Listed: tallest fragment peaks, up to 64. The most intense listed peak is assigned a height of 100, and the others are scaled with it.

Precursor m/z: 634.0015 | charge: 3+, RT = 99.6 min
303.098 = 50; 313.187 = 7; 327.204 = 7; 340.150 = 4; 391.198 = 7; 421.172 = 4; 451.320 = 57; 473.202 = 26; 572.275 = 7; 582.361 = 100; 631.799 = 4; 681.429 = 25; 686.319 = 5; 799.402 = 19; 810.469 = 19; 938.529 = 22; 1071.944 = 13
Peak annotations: 303.098 -> b(2); 313.187 -> int VVN; 327.204 -> int VNL; 391.198 -> int NLY; 421.172 -> int YQE; 451.320 -> y(1); 473.202 -> b(4); 572.275 -> b(5); 582.361 -> y(2); 681.429 -> y(3); 686.319 -> b(6); 799.402 -> b(7); 810.469 -> y(4); 938.529 -> y(5)
Hits: {"[Acetyl]-MEAVVNLYQEVMK[TMTpro]": 0.99}
PTMs: acetylation on the N-terminus and a TMTpro tag on K13
Error: +1.1 ppm
Explained intensity: 94%
Cleavages seen: 10 of 12
Protein: Very long chain fatty acid elongase 1 (ELOVL1, Q9BW60)
Precursor neutral mass: 1898.983 Da

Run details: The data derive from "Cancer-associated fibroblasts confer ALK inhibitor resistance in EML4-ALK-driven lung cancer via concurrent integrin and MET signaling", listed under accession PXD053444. The sample analysed here came from Homo sapiens. The study asks how cancer-associated fibroblasts make EML4-ALK-driven non-small cell lung cancer cells resistant to ALK kinase inhibitors. Cell-type-specific labelling with amino acid precursors (CTAP) was combined with TMTpro 16-plex expression proteomics to compare cancer cells in monoculture and in coculture with fibroblasts, treated with vehicle (DMSO) or an ALK inhibitor, with 4 replicates each. All runs here are high-pH fractions of one multiplexed pool. Conditions of this sample: run type: fraction series; extract: whole proteome (no phospho-enrichment); tmt channels: vehicle (DMSO) or ALK inhibitor (AL1), monoculture or coculture with fibroblasts, 4 replicates each; fraction: 17. The digestion used trypsin. MS instrument: Q Exactive.